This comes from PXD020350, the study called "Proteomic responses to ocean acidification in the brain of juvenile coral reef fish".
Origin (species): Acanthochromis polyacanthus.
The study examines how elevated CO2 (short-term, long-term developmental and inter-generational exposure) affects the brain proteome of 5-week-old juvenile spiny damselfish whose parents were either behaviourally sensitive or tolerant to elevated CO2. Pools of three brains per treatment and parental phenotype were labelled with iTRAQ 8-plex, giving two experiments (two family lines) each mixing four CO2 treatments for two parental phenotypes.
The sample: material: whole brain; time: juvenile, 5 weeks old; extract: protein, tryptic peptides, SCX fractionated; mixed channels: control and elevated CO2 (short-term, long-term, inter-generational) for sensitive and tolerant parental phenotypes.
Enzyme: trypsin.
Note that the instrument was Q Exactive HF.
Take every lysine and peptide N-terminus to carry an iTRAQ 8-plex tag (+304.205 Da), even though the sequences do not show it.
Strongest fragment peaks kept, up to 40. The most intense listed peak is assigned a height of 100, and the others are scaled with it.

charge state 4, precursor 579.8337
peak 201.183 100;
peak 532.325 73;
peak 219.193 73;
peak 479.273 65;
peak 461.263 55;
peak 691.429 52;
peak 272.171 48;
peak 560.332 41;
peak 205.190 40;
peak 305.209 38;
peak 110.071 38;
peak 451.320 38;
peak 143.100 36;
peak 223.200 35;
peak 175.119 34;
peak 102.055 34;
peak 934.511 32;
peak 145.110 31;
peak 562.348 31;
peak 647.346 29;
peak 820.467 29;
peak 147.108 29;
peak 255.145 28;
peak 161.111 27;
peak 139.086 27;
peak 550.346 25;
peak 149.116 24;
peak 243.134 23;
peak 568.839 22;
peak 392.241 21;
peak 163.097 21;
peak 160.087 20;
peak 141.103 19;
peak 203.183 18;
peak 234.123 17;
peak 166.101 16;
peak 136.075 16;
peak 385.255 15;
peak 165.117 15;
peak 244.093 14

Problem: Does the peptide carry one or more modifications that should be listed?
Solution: No reportable modification.

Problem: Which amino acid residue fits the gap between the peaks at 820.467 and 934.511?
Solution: Between the peaks lies a gap of 114.044, matching asparagine (N), for which the residue mass is 114.043.

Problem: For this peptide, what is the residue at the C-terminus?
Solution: Arginine, written R.

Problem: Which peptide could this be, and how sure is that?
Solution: SSVLENFVGKDFLPR
Match probability: 99%

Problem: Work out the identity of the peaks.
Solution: 175.119 y1, 272.171 y2, 385.255 y3, 532.325 y4, 647.346 y5, 568.839 y7++, 392.241 b1, 479.273 b2, 691.429 b4, 820.467 b5, 934.511 b6, 255.145 y2-NH3, 461.263 b2-H2O, 560.332 b3-H2O, 550.346 a3, 243.134 internal LE, 244.093 internal EN, 102.055 immonium E, 305.209 tag ion

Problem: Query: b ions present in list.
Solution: b1, b2, b4, b5 and b6.